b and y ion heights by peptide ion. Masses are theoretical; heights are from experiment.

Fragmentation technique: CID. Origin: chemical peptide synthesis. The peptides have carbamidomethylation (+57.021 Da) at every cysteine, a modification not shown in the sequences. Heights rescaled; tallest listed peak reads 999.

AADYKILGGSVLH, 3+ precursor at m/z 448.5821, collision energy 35
143.0815 (60) b2
156.0768 (10) y1
256.6450 (10) y5^2
258.1085 (20) b3
269.1608 (10) y2
285.1557 (10) y6^2
341.6978 (60) y7^2
368.2292 (20) y3
388.2211 (100) b7^2
416.7318 (20) b8^2
421.1718 (20) b4
455.2613 (10) y4
462.2873 (50) y9^2
512.2827 (40) y5
543.8190 (200) y10^2
549.2667 (10) b5
569.3042 (200) y6
601.3324 (999) y11^2
636.8510 (80) y12^2
662.3508 (70) b6
682.3882 (20) y7
775.4349 (30) b7
795.4723 (10) y8

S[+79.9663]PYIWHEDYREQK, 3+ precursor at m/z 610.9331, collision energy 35
265.0584 (30) b2
275.1714 (80) y2
362.1928 (999) y5^2
419.7063 (30) y6^2
428.1217 (30) b3
484.2276 (30) y7^2
541.2058 (50) b4
552.7571 (100) y8^2
554.7104 (350) b8^2
645.7968 (500) y9^2
702.3387 (699) y10^2
714.2927 (10) b10^2
723.3784 (20) y5
778.8139 (90) b11^2
783.8704 (180) y11^2
832.3968 (30) y12^2
1108.4136 (90) b8

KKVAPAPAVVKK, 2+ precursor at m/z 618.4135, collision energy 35
257.1972 (90) b2
275.2078 (30) y2
321.2209 (10) y6^2
356.2656 (70) b3
374.2762 (10) y3
382.2449 (20) b8^2
405.2658 (20) y8^2
427.3027 (210) b4
431.7791 (30) b9^2
440.7844 (30) y9^2
473.3446 (10) y4
481.3133 (40) b10^2
490.3186 (40) y10^2
524.3555 (20) b5
544.3817 (10) y5
545.3608 (310) b11^2
554.3661 (999) y11^2
595.3926 (60) b6
641.4344 (60) y6
712.4716 (30) y7
809.5244 (549) y8
862.5509 (100) b9
880.5615 (340) y9
961.6193 (360) b10
979.6299 (480) y10
1089.7142 (60) b11
1107.7249 (50) y11

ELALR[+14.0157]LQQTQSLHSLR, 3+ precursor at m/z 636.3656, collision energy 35
243.1339 (120) b2
256.6506 (160) y4^2
288.2030 (80) y2
299.1896 (60) b5^2
313.1927 (60) y5^2
314.1711 (50) b3
355.7316 (60) b6^2
356.7086 (180) y6^2
375.2350 (509) y3
420.7379 (90) y7^2
427.2551 (60) b4
471.2618 (400) y8^2
483.7902 (200) b8^2
512.2939 (969) y4
534.3140 (140) b9^2
535.2911 (250) y9^2
597.3719 (170) b5
598.3433 (430) b10^2
599.3204 (170) y10^2
625.3780 (719) y5
641.8593 (50) b11^2
655.8624 (160) y11^2
698.4014 (60) b12^2
710.4559 (110) b6
712.4100 (989) y6
740.9208 (400) y12^2
766.9308 (290) b13^2
797.4628 (410) y13^2
810.4468 (190) b14^2
832.9814 (939) y14^2
838.5145 (999) b7
840.4686 (909) y7
866.9888 (100) b15^2
889.5234 (130) y15^2
941.5163 (450) y8
966.5731 (180) b8
1067.6207 (90) b9
1069.5748 (130) y9
1195.6793 (50) b10
1197.6334 (10) y10
1282.7114 (20) b11
1395.7954 (70) b12

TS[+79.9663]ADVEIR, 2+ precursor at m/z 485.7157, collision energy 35
175.1190 (400) y1
258.6606 (90) y4^2
269.0533 (250) b2
288.2030 (999) y2
316.1741 (20) y5^2
340.0904 (80) b3
351.6927 (50) y6^2
417.2456 (849) y3
435.1919 (100) y7^2
455.1174 (390) b4
516.3140 (500) y4
554.1858 (120) b5
631.3409 (470) y5
683.2284 (230) b6
702.3781 (599) y6
796.3124 (120) b7
869.3765 (50) y7

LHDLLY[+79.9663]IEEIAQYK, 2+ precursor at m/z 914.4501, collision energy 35
310.1761 (70) y2
366.1772 (250) b3
438.2347 (80) y3
474.7332 (10) b7^2
479.2613 (190) b4
497.2662 (10) y8^2
509.2718 (360) y4
539.2545 (40) b8^2
592.3453 (350) b5
603.7758 (40) b9^2
618.7811 (40) y9^2
622.3559 (280) y5
660.3178 (40) b10^2
695.8364 (30) b11^2
731.8651 (10) y11^2
751.3985 (230) y6
789.3786 (30) y12^2
835.3750 (519) b6
841.3973 (190) b13^2
857.9080 (579) y13^2
880.4411 (390) y7
948.4590 (210) b7
993.5251 (519) y8
1077.5016 (230) b8
1206.5442 (290) b9
1236.5548 (999) y9
1319.6283 (579) b10
1349.6389 (649) y10
1390.6654 (220) b11
1462.7229 (509) y11
1518.7240 (180) b12
1577.7499 (819) y12
1681.7874 (50) b13
1714.8088 (10) y13

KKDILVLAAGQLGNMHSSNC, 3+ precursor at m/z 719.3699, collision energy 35
257.1972 (20) b2
293.0914 (50) y2
380.1234 (10) y3
405.7760 (20) b7^2
441.2946 (70) b8^2
453.6633 (20) y8^2
467.1555 (30) y4
476.8131 (70) b9^2
485.3082 (20) b4
505.3239 (30) b10^2
510.2053 (90) y9^2
569.3531 (440) b11^2
574.2346 (40) y10^2
598.3923 (70) b5
602.7453 (70) y11^2
604.2144 (150) y5
625.8952 (739) b12^2
638.2639 (110) y12^2
654.4059 (290) b13^2
673.7824 (110) y13^2
697.4607 (190) b6
711.4274 (60) b14^2
730.3245 (30) y14^2
735.2549 (90) y6
776.9476 (150) b15^2
779.8587 (30) y15^2
810.5447 (140) b7
836.4007 (30) y16^2
845.4771 (170) b16^2
849.2978 (160) y7
881.5818 (130) b8
888.9931 (230) b17^2
892.9427 (10) y17^2
906.3193 (999) y8
932.5091 (250) b18^2
950.4562 (10) y18^2
952.6190 (110) b9
989.5306 (809) b19^2
1009.6404 (60) b10
1014.5037 (40) y19^2
1019.4033 (230) y9
1137.6990 (80) b11
1147.4619 (30) y10
1204.4834 (120) y11
1250.7831 (20) b12
1275.5205 (40) y12

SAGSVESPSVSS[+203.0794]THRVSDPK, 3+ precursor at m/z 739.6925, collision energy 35
244.1656 (110) y2
303.1299 (20) b4
402.1983 (30) b5
531.2409 (20) b6
618.2729 (20) b7
658.8257 (30) y10^2
701.3940 (20) y6
708.3599 (80) y11^2
715.3257 (20) b8
800.4023 (130) y13^2
836.8923 (20) b15^2
843.9183 (220) y14^2
886.4265 (120) b16^2
908.4396 (519) y15^2
957.9738 (200) y16^2
987.4560 (999) b18^2
988.4582 (170) b11
1001.4898 (60) y17^2
1030.0005 (200) y18^2

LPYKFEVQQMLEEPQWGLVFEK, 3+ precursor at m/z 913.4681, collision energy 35
276.1554 (10) y2
346.7025 (20) y6^2
374.2074 (30) b3
423.2238 (190) y3
439.7422 (20) y7^2
502.3024 (50) b4
503.2738 (40) b8^2
503.7715 (20) y8^2
522.2922 (120) y4
552.2979 (270) y9^2
567.3031 (50) b9^2
616.8192 (50) y10^2
632.8234 (70) b10^2
635.3763 (60) y5
649.3708 (30) b5
681.3405 (70) y11^2
689.3654 (150) b11^2
692.3978 (210) y6
737.8824 (60) y12^2
753.8867 (170) b12^2
778.4134 (90) b6
803.4027 (50) y13^2
818.4080 (629) b13^2
867.4320 (150) y14^2
877.4818 (170) b7
878.4771 (320) y7
931.4613 (70) y15^2
980.9955 (30) y16^2
1005.5404 (90) b8
1006.5356 (100) y8
1024.0033 (110) b16^2
1045.5168 (20) y17^2
1052.5140 (60) b17^2
1103.5884 (999) y9
1109.0560 (60) b18^2
1119.0510 (30) y18^2
1133.5990 (80) b9
1158.5903 (440) b19^2
1183.0985 (100) y19^2
1232.6310 (400) y10
1264.6394 (120) b10
1296.6458 (120) b21^2
1361.6736 (270) y11
1377.7235 (70) b11
1474.7577 (70) y12
1506.7661 (40) b12
1605.7981 (20) y13
1635.8087 (80) b13

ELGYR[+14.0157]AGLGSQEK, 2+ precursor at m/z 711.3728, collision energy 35
276.1554 (60) y2
300.1554 (20) b3
352.6899 (20) b6^2
359.6901 (20) y7^2
404.2140 (40) y3
437.7427 (20) b8^2
480.2671 (20) y9^2
491.2460 (110) y4
509.7694 (30) b10^2
548.2675 (240) y5
561.7988 (100) y10^2
573.7988 (30) b11^2
590.3094 (350) y11^2
633.3355 (170) b5
638.3200 (120) b12^2
646.8515 (999) y12^2
661.3515 (70) y6
704.3726 (120) b6
718.3730 (60) y7
761.3940 (90) b7
789.4101 (340) y8
874.4781 (340) b8
931.4996 (210) b9
959.5269 (90) y9
1018.5316 (210) b10
1122.5902 (20) y10
1146.5902 (450) b11
1179.6117 (110) y11
1275.6328 (599) b12

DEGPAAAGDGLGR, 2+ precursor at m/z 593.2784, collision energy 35
232.1404 (40) y2
245.0768 (90) b2
287.6508 (10) y6^2
302.0983 (50) b3
323.1694 (30) y7^2
345.2245 (40) y3
394.2065 (70) y9^2
399.1510 (30) b4
402.2459 (130) y4
442.7329 (529) y10^2
470.1881 (110) b5
471.2436 (959) y11^2
517.2729 (130) y5
535.7649 (120) y12^2
541.2253 (370) b6
574.2944 (789) y6
612.2624 (190) b7
645.3315 (999) y7
669.2839 (50) b8
716.3686 (300) y8
784.3108 (80) b9
787.4057 (90) y9
841.3323 (30) b10
884.4584 (110) y10
941.4799 (140) y11
954.4163 (60) b11
1011.4378 (10) b12